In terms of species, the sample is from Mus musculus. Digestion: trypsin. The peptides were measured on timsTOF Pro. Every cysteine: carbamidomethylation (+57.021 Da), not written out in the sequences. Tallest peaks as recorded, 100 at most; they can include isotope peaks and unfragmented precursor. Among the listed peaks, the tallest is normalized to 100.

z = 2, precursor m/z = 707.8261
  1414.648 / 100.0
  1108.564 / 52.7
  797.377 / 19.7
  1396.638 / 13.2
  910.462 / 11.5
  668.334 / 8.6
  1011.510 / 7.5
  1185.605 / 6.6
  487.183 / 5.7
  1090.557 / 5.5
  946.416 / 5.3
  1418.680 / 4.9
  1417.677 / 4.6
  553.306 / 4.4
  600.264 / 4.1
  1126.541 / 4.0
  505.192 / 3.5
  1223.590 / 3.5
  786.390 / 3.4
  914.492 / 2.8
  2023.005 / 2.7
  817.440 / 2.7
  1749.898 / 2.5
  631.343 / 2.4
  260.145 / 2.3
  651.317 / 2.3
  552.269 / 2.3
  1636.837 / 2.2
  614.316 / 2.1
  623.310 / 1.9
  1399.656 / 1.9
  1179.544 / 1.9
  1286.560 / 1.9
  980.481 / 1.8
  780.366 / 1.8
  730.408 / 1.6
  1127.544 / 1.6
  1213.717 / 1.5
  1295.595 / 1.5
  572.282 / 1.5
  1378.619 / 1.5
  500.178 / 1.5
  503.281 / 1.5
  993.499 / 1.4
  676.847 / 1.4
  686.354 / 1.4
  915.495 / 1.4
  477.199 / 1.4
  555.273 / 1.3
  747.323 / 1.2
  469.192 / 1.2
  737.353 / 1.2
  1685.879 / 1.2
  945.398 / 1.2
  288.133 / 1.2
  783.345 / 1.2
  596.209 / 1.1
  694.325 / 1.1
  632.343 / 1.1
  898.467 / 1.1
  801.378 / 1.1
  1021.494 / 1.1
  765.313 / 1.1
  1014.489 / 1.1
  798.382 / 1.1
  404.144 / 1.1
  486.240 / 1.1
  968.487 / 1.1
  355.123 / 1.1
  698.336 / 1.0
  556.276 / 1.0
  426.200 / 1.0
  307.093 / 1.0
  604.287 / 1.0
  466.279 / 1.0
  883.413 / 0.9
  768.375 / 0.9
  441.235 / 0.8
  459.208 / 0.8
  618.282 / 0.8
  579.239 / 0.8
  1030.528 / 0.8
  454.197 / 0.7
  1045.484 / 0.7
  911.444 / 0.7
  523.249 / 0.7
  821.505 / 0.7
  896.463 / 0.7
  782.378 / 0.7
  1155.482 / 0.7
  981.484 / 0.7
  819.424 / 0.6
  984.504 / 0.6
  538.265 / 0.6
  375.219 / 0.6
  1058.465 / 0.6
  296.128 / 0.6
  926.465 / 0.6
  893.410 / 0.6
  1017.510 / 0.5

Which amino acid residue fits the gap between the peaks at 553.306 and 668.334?
The distance between the peaks is 115.028, which fits the residue mass of aspartate (D), 115.027.

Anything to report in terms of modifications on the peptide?
Yes. Modification entry: formylation on the N-terminus.

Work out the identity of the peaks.
y3 (466.279), y4 (553.306), y5 (668.334), y6 (797.377), y7 (910.462), y8 (1011.510), y9 (1108.564), y10 (1223.590), b2 (307.093), b3 (404.144), b4 (505.192), b5 (618.282), b6 (747.323), y8-18 (993.499), y9-18 (1090.557), b4-18 (487.183), b5-18 (600.264), a4 (477.199), parent (1414.648), PTIE internal (441.235), TIED internal (459.208), y6 isotope (798.382)

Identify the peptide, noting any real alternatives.
[Formyl]-YDPTIEDSYRK
How sure: 90%